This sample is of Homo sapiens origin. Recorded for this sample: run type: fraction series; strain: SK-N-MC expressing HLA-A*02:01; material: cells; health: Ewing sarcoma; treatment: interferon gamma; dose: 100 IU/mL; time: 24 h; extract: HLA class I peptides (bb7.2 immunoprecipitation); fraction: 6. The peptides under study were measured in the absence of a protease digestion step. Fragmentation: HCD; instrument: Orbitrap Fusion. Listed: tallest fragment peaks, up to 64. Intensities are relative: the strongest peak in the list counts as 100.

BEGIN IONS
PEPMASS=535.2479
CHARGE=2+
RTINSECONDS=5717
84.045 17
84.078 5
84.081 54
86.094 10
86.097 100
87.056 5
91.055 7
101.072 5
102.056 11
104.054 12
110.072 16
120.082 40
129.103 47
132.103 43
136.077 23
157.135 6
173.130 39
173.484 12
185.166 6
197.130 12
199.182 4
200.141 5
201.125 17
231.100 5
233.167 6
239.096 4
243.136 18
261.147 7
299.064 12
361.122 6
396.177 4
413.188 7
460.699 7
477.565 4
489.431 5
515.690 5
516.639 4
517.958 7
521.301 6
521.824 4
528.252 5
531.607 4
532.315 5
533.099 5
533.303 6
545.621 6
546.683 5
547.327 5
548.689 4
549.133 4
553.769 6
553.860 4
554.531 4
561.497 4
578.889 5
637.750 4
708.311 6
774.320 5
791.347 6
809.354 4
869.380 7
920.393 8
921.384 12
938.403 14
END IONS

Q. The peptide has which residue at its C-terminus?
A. Residue: leucine or isoleucine (L/I).

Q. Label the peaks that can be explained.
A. 132.10 -> y1, 261.15 -> y2, 869.38 -> y7, 201.13 -> b2, 708.31 -> b6, 809.35 -> b7, 938.40 -> b8, 243.14 -> y2-H2O, 791.35 -> b7-H2O, 920.39 -> b8-H2O, 921.38 -> b8-NH3, 173.13 -> a2, 231.10 -> internal TE, 361.12 -> internal MDN, 84.05 -> imm(E-H2O), 86.10 -> imm(L/I), 87.06 -> imm(N), 102.06 -> imm(E), 104.05 -> imm(M), 120.08 -> imm(F)

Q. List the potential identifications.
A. SIMDNFTEI
Reliability: 98%

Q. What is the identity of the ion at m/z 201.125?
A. At m/z 201.125: b2, corresponding to the first 2 residues (SI), charge 1+.

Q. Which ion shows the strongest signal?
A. m/z 86.097 = imm(L/I); the immonium ion of leucine or isoleucine.

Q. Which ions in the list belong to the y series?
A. y1, y2 and y7.

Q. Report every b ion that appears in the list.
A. b2, b6, b7 and b8.